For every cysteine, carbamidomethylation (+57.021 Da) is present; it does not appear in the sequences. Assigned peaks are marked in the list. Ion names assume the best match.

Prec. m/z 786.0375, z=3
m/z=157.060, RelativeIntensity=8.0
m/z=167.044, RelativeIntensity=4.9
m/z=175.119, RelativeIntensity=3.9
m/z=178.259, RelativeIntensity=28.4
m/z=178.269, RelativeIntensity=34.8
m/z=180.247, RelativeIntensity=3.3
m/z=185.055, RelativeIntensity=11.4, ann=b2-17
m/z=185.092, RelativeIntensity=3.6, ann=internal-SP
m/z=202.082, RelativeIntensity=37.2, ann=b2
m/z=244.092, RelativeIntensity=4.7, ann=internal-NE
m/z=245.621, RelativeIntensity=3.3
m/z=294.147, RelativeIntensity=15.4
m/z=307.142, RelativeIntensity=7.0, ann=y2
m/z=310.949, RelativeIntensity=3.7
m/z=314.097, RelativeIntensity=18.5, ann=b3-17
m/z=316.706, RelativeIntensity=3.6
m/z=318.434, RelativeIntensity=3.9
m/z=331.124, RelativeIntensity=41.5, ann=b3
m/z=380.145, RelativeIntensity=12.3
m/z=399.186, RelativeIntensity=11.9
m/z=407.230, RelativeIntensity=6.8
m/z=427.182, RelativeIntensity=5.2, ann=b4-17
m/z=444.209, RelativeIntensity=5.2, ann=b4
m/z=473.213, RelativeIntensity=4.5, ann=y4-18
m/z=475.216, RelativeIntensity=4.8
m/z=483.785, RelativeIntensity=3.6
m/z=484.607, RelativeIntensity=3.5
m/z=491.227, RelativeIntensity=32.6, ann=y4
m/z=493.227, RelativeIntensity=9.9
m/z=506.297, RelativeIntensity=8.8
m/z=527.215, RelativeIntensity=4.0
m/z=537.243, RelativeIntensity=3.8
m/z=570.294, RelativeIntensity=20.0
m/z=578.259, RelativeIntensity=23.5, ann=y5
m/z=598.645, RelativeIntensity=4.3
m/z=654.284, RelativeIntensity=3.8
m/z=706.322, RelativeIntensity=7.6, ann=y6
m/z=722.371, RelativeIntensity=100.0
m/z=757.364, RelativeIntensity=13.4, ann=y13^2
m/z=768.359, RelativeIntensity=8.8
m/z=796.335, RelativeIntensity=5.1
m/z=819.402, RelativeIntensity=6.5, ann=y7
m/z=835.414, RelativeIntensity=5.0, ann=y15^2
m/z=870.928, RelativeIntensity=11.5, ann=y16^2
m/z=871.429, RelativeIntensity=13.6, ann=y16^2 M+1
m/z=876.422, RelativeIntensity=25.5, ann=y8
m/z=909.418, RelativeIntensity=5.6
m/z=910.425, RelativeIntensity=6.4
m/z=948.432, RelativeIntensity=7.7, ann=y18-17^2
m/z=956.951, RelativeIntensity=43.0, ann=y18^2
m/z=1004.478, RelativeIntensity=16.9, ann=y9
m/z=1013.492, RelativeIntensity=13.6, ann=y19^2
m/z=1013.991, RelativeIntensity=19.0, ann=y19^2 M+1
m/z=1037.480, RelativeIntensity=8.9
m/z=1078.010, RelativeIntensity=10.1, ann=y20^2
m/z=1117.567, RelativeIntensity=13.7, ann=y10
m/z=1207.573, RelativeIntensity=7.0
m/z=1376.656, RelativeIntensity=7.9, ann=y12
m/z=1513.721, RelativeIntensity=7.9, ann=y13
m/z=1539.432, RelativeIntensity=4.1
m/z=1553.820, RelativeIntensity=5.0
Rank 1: SNELGDAGVHCVLQGLQSPSCK [99%]
Modified residues: only the fixed ones
Calculated mass: 2355.0947 Da
Mass error: -1.7 ppm
Intensity explained: 54%
Bond coverage: 15 of 21
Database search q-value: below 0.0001
Source protein: Ribonuclease inhibitor (RNH1, A0A096N7M0)

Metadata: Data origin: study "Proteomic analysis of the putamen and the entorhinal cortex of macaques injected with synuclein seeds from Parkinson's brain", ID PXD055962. Putamen and entorhinal cortex patches lysed in RIPA; 5 µg protein short SDS-PAGE, in-gel trypsin digestion, peptide extraction; label-free LC-MS/MS on Orbitrap Fusion Lumos. Sample details: organism: Papio (baboon). Digestion of the proteins employed trypsin. Note that the data were acquired on Orbitrap Fusion Lumos with HCD fragmentation.